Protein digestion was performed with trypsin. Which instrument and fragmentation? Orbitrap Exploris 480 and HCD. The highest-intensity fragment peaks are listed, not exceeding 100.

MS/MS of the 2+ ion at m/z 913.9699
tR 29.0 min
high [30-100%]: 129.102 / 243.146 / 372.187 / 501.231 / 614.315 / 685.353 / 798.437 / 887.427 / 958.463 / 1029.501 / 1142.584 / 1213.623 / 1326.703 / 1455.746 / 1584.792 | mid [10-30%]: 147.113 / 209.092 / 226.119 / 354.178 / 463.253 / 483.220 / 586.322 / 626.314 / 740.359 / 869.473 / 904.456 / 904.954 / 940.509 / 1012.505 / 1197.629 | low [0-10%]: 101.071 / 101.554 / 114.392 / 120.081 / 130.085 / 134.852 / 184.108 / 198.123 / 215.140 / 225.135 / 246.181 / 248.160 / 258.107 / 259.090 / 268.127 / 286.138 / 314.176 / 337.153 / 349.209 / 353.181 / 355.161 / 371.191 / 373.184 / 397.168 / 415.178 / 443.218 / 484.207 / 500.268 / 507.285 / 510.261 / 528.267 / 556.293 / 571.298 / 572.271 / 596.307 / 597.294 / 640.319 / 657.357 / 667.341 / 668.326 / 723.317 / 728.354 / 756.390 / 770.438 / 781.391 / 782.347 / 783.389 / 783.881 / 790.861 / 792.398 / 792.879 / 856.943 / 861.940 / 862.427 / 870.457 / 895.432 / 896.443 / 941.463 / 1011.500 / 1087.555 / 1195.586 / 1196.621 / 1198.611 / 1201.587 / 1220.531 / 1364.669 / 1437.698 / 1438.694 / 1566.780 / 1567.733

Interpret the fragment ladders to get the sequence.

At charge 2+, a precursor m/z of 913.9699 gives a neutral mass of 1825.925 Da.

The y-ion series, read from the C-terminus, with a start of 19.018 (water plus a proton):
y1 147.113: +128.095 = K
y2 248.160: +101.047 = T
y3 349.209: +101.049 = T
y4 463.253: +114.044 = N
y5 626.314: +163.061 = Y
y6 740.359: +114.045 = N
y7 887.427: +147.068 = F
y8 958.463: +71.036 = A
y9 1029.501: +71.038 = A
y10 1142.584: +113.083 = L/I
y11 1213.623: +71.039 = A
y12 1326.703: +113.080 = L/I
y13 1455.746: +129.043 = E
y14 1584.792: +129.046 = E
Step from the last y ion to MH+: 242.14 = a gap, perhaps E + L/I, or K + N

b-ion series, N-terminus onward, starting at 1.007 (a proton):
b2 243.146: +242.139 = a gap, perhaps E + L/I, or K + N
b3 372.187: +129.041 = E
b4 501.231: +129.044 = E
b5 614.315: +113.084 = L/I
b6 685.353: +71.038 = A
b7 798.437: +113.084 = L/I
b8 869.473: +71.036 = A
b9 940.509: +71.036 = A

These steps get as far as [242.139 Da]EELALAAFNYNTTK, leaving the gaps open. Any L could be I.

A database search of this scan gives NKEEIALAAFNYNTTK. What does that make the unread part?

The gap of 242.139 is NK, calculated 242.138.
Its calculated mass is 1825.921 Da, and the precursor gives 1825.925.

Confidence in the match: 0.99
What each peak is: 147.113 y1+; 248.160 y2+; 349.209 y3+; 463.253 y4+; 626.314 y5+; 740.359 y6+; 887.427 y7+; 958.463 y8+; 1029.501 y9+; 1142.584 y10+; 1213.623 y11+; 1326.703 y12+; 1455.746 y13+; 1584.792 y14+; 856.943 y15++; 243.146 b2+; 372.187 b3+; 501.231 b4+; 614.315 b5+; 685.353 b6+; 798.437 b7+; 869.473 b8+; 940.509 b9+; 129.102 y1-H2O+; 130.085 y1-NH3+; 1011.500 y9-H2O+; 1566.780 y14-H2O+; 225.135 b2-H2O+; 226.119 b2-NH3+; 354.178 b3-H2O+; 355.161 b3-NH3+; 483.220 b4-H2O+; 484.207 b4-NH3+; 596.307 b5-H2O+; 597.294 b5-NH3+; 667.341 b6-H2O+; 668.326 b6-NH3+; 781.391 b14-H2O++; 586.322 a5+; 657.357 a6+; 770.438 a7+; 259.090 internal EE; 500.268 internal KEEI; 120.081 imm(F)